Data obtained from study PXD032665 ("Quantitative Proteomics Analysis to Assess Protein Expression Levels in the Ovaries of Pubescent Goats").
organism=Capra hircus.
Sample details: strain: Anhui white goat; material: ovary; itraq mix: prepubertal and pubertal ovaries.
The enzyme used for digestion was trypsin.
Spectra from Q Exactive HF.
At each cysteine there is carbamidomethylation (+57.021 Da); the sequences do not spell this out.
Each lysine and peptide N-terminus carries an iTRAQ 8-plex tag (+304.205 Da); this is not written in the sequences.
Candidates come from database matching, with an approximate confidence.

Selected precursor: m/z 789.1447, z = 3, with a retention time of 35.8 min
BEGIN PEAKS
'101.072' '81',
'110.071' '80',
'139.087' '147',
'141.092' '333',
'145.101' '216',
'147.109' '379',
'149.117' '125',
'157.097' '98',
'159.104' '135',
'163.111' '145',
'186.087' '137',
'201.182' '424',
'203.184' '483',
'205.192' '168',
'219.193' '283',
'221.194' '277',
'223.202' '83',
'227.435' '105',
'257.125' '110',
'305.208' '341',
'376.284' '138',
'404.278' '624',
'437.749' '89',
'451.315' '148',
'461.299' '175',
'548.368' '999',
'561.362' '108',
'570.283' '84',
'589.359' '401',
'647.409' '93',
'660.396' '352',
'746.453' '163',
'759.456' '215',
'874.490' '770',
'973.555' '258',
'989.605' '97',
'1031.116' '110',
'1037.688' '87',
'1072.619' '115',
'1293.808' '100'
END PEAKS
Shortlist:
1. VGQAVDVVGQAGKPK - 99%
Chemical formula: C84[13C]21H181N28[15N]3O29 | Theoretical neutral mass: 2364.4257 Da | Error: -5.7 ppm | Backbone bonds with an ion: 11 of 14 | From protein: 26S proteasome non-ATPase regulatory subunit 2 (PSMD2, A0A8C2PKU2) | Residues: 963-977 | Neutral mass: 2364.412 Da
Matched peaks:
- y_1, 451.315
- y_2, 548.368
- y_4, 1037.688
- y_7, 1293.808
- y_7^2+, 647.409
- b_1, 404.278
- b_2, 461.299
- b_3, 589.359
- b_4, 660.396
- b_5, 759.456
- b_6, 874.490
- b_7, 973.555
- b_8, 1072.619
- a_1, 376.284
- a_3, 561.362
- int. VG, 157.097
- int. GQ, 186.087
- int. GQA, 257.125
- imm Q, 101.072